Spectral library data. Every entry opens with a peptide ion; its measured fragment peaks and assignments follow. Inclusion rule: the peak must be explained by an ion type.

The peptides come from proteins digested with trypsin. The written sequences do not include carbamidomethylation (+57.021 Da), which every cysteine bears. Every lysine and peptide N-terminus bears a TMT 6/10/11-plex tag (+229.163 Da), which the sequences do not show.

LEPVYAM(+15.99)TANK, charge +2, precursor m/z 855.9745
	230.1688 (165) (intact tag)
	315.2600 (19) (a1)
	343.2498 (91) (b1)
	376.2733 (50) (y1)
	472.2947 (114) (b2)
	561.3551 (77) (y3)
	571.7994 (18) (y8++)
	620.3293 (21) (y9++)
	645.3690 (24) (y4-NH3)
	662.4026 (23) (y4)
	668.4208 (45) (b4)
	823.9774 (999) (precursor-CH4SO++)
	847.4663 (106) (precursor-NH3++)
	880.4711 (21) (y6)
	902.5211 (30) (b6)
	1049.5533 (18) (b7)
	1175.6569 (26) (y9-CH4SO)
	1239.6622 (24) (y9)
Confidence in the match: 99%

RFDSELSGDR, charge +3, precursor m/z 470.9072
	112.0864 (105) (R-NH3 immonium)
	120.0796 (210) (F immonium)
	145.0592 (203) (internal-SG)
	158.0911 (512) (y1-NH3)
	173.0539 (70) (internal-GD)
	175.1175 (999) (y1)
	189.0861 (99) (internal-SE-CO)
	193.6375 (218) (b1++)
	201.1221 (36) (internal-LS)
	217.0810 (180) (internal-SE)
	230.1703 (63) (intact tag)
	260.0862 (39) (internal-SGD)
	263.1007 (34) (internal-FD)
	273.1199 (47) (y2-NH3)
	324.6845 (216) (b3++)
	417.1705 (52) (y4-NH3)
	432.7193 (138) (b5++)
	434.1977 (323) (y4)
	516.3131 (98) (b2-NH3)
	547.2799 (254) (y5)
	561.2840 (55) (b8++)
	618.8030 (182) (b9++)
	631.3361 (167) (b3-NH3)
	658.3138 (44) (y6-H2O)
	676.3226 (131) (y6)
	718.3673 (129) (b4-NH3)
	763.3543 (253) (y7)
	836.4440 (57) (a5)
	847.4133 (165) (b5-NH3)
	864.4353 (70) (b5)
	878.3796 (48) (y8)
Confidence in the match: 99%

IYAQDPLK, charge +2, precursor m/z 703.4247
	136.0752 (124) (Y immonium)
	230.1690 (629) (intact tag)
	315.2566 (105) (a1)
	343.2510 (167) (b1)
	376.2737 (178) (y1)
	478.3221 (39) (a2)
	489.3582 (37) (y2)
	506.3130 (149) (b2)
	549.3541 (98) (a3)
	577.3575 (88) (b3)
	586.4113 (999) (y3)
	694.4220 (105) (precursor-H2O++)
	694.9126 (91) (precursor-NH3++)
	701.4351 (184) (y4)
	705.4131 (222) (b4)
	820.4359 (946) (b5)
	829.4953 (180) (y5)
	900.5312 (130) (y6)
	917.5020 (36) (b6)
	1063.5914 (136) (y7)
Confidence in the match: 99%